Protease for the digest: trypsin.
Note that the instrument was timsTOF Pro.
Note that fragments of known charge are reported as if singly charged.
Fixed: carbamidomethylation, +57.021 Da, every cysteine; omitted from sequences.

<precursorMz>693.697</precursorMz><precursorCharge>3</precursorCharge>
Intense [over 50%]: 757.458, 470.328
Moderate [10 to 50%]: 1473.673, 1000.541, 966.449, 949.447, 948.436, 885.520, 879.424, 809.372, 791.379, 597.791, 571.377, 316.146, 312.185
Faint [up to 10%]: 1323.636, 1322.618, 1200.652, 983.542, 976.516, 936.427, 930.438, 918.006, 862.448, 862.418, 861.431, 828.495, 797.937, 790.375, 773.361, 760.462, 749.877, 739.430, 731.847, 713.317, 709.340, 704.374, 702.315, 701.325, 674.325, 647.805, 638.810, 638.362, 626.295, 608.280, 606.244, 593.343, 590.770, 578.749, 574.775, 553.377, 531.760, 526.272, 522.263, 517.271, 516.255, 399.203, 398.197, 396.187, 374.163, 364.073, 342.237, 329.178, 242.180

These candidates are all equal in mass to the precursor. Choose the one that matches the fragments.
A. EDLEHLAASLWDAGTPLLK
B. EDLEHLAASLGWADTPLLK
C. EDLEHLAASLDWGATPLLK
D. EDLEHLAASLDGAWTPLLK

Best fit: D

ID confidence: secure, 99%
Peak assignments: y4 at 470.328 | y5-H2O at 553.377 | y5 at 571.377 | b11 2+ at 597.791 | b5-H2O at 606.244 | b12 2+ at 626.295 | y6 at 757.458 | b7-H2O at 790.375 | y7 at 828.495 | b8 at 879.424 | y8 at 885.520 | y17 2+ at 918.006 | b9-H2O at 948.436 | b9-H2O iso1 at 949.447 | b9 at 966.449 | y9 at 1000.541 | y11 at 1200.652 | b13 at 1322.618